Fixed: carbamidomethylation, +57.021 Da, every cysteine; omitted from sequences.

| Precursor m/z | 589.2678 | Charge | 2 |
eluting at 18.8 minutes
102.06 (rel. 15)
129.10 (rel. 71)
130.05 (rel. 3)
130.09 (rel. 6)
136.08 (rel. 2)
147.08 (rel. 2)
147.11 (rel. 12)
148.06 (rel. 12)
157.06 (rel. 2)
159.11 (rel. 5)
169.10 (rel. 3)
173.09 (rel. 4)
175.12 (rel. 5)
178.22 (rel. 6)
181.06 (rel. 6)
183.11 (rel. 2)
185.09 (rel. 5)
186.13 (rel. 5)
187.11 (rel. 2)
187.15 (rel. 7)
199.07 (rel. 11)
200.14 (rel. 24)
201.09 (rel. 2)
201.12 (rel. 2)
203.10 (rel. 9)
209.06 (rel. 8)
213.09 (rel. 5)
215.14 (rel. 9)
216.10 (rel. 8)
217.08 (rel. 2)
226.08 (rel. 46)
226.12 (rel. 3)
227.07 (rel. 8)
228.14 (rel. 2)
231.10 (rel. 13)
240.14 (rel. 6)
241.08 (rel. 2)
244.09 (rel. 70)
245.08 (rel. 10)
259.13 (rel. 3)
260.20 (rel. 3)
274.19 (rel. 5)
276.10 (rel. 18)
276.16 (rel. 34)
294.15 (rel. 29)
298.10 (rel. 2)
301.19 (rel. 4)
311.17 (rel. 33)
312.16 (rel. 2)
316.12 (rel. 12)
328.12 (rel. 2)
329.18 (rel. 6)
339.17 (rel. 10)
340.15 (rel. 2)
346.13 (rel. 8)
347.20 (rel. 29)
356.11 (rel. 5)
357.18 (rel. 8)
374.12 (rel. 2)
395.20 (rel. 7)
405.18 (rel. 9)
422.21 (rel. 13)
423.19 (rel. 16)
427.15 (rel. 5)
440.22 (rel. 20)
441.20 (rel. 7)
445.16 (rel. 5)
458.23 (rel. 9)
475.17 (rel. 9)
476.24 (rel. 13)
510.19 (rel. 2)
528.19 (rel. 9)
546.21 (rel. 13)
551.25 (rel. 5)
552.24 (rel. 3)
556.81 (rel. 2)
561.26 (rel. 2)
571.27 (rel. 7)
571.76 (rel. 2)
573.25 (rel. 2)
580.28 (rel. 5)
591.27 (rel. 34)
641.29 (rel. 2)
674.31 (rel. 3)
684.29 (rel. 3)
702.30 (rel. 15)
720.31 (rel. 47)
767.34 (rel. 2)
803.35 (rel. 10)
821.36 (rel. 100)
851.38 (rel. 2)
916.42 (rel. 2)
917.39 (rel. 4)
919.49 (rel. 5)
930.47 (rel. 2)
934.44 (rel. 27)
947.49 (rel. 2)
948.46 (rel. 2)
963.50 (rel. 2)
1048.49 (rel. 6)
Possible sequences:
1) ENITEDEAKE (secure, 99%)
PTMs: none
Molecular formula: C47H76N12O23
Theoretical neutral mass: 1176.5146 Da
Share of listed intensity explained: 64%
Cleavages seen: 9 of 9
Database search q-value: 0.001
Measured neutral mass: 1176.521 Da
Residues the ladder does not order: none
Assignments: y1+ 148.06, y2+ 276.16, y3+ 347.20, y4+ 476.24, y5+ 591.27, y6+ 720.31, y7+ 821.36, y8+ 934.44, y9+ 1048.49, b2+ 244.09, b3+ 357.18, b4+ 458.23, b6+ 702.30, y1-H2O+ 130.05, y2-NH3+ 259.13, y5-H2O+ 573.25, y7-H2O+ 803.35, b2-H2O+ 226.08, b2-NH3+ 227.07, b3-H2O+ 339.17, b3-NH3+ 340.15, b4-H2O+ 440.22, b4-NH3+ 441.20, b6-H2O+ 684.29, a1+ 102.06, a2+ 216.10, a3+ 329.18, a6+ 674.31, int EA-CO 173.09, int IT-CO 187.15, int AK 200.14, int EA 201.09, int TE-CO 203.10, int TE-H2O 213.09, int IT 215.14, int ED-CO 217.08, int NI 228.14, int TE 231.10, int ED 245.08, int DEA-H2O 298.10, int DEA 316.12, int TED-H2O 328.12, int TED 346.13, int EDE-H2O 356.11, int EDE 374.12, int EDEA 445.16, int TEDE 475.17

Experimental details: Recorded for this sample: run type: standard; material: synthetic tryptic peptide pool. Data were collected with HCD fragmentation on Orbitrap Fusion ETD. The peptides are synthetic standards.